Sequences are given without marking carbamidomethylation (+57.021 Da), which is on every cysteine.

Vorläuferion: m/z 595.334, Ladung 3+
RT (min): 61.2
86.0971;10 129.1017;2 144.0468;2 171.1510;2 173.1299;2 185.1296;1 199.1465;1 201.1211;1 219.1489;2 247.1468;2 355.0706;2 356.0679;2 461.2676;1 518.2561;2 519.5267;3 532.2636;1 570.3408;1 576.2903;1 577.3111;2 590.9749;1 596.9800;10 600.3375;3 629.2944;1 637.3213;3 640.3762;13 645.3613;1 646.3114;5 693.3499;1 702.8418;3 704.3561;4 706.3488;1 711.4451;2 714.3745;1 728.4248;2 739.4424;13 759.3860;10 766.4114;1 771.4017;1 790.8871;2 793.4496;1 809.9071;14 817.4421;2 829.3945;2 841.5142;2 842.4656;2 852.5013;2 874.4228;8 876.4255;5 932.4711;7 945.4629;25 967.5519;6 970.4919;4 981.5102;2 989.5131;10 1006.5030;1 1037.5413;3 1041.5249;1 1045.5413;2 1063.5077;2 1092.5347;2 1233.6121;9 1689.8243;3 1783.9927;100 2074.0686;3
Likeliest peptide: LRGEIAVLDIQDEKGK (strong, 90%)
Modified residues: none
Calculated mass: 1782.9840 Da
Intensity explained: 48%
Bond coverage: 7 of 15
From protein: DNA-directed RNA polymerase subunit beta (rpoB, C3K2Y3)
Protein positions: 250-265
Measured neutral mass: 1782.980 Da
Residues the ladder does not order: L1-A6, E13-K16
Fragment assignments: 86.0971 (imm. L/I); 129.1017 (y1-H2O); 461.2676 (y4); 576.2903 (y5); 640.3762 (b6); 704.3561 (y6); 711.4451 (a7); 739.4424 (b7); 817.4421 (y7); 932.4711 (y8); 967.5519 (b9); 1045.5413 (y9); 1783.9927 (precursor)

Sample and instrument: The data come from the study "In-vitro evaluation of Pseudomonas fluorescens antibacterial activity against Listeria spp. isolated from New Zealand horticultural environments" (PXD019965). Sampled organism(s): Pseudomonas fluorescens. Conditions of this sample: material: cells; medium: BHI broth; time: 24 h growth; extract: whole-cell lysate, tryptic digest. Digestion: trypsin. Source instrument: TripleTOF 6600.